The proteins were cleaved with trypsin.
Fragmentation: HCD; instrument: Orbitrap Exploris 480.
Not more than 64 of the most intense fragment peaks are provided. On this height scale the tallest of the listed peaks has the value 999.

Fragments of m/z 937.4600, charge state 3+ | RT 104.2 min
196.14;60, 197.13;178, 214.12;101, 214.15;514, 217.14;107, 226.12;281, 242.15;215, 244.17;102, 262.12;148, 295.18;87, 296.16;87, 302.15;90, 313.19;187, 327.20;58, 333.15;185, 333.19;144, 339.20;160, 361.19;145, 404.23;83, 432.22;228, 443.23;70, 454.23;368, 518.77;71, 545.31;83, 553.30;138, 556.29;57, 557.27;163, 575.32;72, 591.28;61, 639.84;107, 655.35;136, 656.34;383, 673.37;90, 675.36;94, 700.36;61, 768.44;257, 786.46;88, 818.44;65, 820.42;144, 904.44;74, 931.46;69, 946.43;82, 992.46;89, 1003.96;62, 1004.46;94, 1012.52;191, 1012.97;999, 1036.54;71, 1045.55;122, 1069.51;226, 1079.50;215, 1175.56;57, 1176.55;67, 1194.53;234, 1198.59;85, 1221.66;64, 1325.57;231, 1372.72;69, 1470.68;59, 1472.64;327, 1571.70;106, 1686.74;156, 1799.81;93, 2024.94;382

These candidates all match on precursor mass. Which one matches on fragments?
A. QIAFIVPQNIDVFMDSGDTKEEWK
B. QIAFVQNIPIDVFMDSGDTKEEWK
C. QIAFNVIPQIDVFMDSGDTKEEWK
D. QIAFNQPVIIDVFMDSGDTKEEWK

Candidate C.

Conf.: near certain, 99%
Fragment annotation:
214.12: int. NV
214.15: a2
226.12: int. PQ
242.15: b2
262.12: int. FN
295.18: b3-18
296.16: b3-17
313.19: b3
327.20: int. NVI
333.15: int. AFN
333.19: y2
339.20: int. IPQ
361.19: int. FNV
432.22: int. AFNV
443.23: b4-17
454.23: int. PQID
553.30: int. PQIDV
556.29: b5-18
557.27: b5-17
591.28: y4
655.35: b6-18
656.34: b6-17
673.37: b6
768.44: b7-18
786.46: b7
820.42: y6
931.46: p-18^3+
992.46: y8
1003.96: y17-18^2+
1004.46: y17-17^2+
1012.97: y17^2+
1069.51: y18^2+
1079.50: y9
1194.53: y10
1221.66: b11-18
1325.57: y11
1472.64: y12
1571.70: y13
1686.74: y14
1799.81: y15
2024.94: y17